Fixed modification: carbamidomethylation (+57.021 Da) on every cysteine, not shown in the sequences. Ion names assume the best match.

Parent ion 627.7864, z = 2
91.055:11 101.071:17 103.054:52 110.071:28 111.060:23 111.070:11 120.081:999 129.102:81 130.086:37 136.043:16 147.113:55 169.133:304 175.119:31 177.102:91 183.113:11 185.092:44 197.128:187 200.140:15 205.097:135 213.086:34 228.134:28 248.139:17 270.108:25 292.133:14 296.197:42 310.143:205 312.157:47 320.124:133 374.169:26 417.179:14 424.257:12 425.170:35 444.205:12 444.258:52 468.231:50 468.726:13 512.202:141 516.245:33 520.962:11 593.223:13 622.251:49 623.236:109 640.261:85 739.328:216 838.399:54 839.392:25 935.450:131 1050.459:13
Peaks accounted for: 147.113 y1, 310.143 y2, 425.170 y3, 512.202 y4, 640.261 y5, 739.328 y6, 838.399 y7, 935.450 y8, 468.231 y8^2+, 205.097 b2, 320.124 b3, 417.179 b4, 516.245 b5, 129.102 y1-H2O, 130.086 y1-NH3, 622.251 y5-H2O, 623.236 y5-NH3, 177.102 a2, 292.133 a3, 169.133 int. PV-CO, 185.092 int. DP-CO, 197.128 int. PV, 200.140 int. VQ-CO, 213.086 int. DP, 228.134 int. VQ, 270.108 int. GDP, 296.197 int. PVV, 312.157 int. DPV, 424.257 int. PVVQ, 101.071 imm(Q), 120.081 imm(F)
Likeliest peptide: FGDPVVQSDM[+31.9898]K (good, 90%)
Formula: C53H83N13O20S
Calculated mass: 1253.5598 Da
Precursor mass error: -1.2 ppm
Cleavages seen: 9 of 10
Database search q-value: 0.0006
Protein match: Heat shock 70 kDa protein 1A (HSPA1A, P0DMV8)
Neutral mass: 1253.558 Da
Order taken from the database: F1-G2

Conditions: The sample under study is from Homo sapiens. GFP immunoprecipitation (µMACS), SDS-PAGE, in-gel reduction, alkylation and trypsin digestion, C18 tip cleanup; EASY-nLC1000 with 50 cm C18 EASY-Spray column, 50 min gradient; Q Exactive, data-dependent Top10. Conditions of this sample: strain: Flp-In T-REx HEK293; material: cell lysate; genotype: stable expression of EGFP-CALCOCO1; treatment: bait: EGFP-CALCOCO1; extract: GFP immunoprecipitate. Enzyme: trypsin. MS instrument: Q Exactive | fragmentation: HCD.